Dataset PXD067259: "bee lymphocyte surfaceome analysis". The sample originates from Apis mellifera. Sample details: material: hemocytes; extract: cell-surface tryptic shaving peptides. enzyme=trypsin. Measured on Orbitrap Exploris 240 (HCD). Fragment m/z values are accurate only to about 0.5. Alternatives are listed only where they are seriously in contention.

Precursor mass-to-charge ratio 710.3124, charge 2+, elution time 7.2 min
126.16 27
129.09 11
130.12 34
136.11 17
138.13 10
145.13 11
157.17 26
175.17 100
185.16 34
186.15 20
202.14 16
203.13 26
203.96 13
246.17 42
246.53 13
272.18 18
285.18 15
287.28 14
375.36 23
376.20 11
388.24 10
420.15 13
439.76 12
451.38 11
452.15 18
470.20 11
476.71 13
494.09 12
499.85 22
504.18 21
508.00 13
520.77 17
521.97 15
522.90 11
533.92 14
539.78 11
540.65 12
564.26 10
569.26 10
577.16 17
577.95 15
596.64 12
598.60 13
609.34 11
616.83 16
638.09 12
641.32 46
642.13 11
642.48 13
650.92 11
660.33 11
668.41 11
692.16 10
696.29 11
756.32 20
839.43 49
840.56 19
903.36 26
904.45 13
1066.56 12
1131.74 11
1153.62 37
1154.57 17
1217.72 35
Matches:
1) TTSGGIM(+15.99)DHEEAR, 99%
Theoretical neutral mass: 1418.6096 Da
Precursor mass error: +0.5 ppm
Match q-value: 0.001
Taxon: Apis mellifera
Neutral mass: 1418.610 Da
Peptide ends: one end was not made by the enzyme
Identified fragments:
- 246.17: y2
- 375.36: y3
- 504.18: y4
- 641.32: y5
- 756.32: y6
- 903.36: y7
- 1217.72: y11
- 609.34: y11²⁺
- 203.13: b2
- 157.17: y1-H2O
- 185.16: b2-H2O
- 272.18: b3-H2O
- 175.17: y1 or a2
- 642.13: y5 M+1
- 904.45: y7 M+1